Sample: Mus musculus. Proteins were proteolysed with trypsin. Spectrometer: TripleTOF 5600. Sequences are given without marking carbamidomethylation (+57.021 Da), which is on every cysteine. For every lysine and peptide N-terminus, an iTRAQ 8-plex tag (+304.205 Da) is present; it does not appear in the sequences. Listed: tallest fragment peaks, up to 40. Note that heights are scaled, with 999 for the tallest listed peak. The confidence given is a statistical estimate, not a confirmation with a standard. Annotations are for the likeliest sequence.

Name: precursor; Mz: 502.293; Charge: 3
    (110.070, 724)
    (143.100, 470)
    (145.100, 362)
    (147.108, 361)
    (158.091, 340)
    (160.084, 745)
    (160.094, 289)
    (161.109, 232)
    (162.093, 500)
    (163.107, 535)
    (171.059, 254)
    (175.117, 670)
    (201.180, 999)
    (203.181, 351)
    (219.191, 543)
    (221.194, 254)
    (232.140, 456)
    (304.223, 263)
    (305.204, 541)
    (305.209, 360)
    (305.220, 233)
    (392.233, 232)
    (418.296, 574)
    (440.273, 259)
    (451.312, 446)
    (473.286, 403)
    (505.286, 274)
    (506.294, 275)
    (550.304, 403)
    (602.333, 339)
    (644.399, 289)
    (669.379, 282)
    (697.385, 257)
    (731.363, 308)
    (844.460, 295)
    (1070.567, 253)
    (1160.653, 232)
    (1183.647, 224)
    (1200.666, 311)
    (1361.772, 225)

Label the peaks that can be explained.
  175.117 y1
  232.140 y2
  473.286 y4
  602.333 y5
  731.363 y6
  844.460 y7
  418.296 b1
  1160.653 b7
  158.091 y1-NH3
  1070.567 y9-NH3
  644.399 b3-NH3

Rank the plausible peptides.
ISRLEEQLGR, very high

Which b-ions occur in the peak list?
b1 and b7.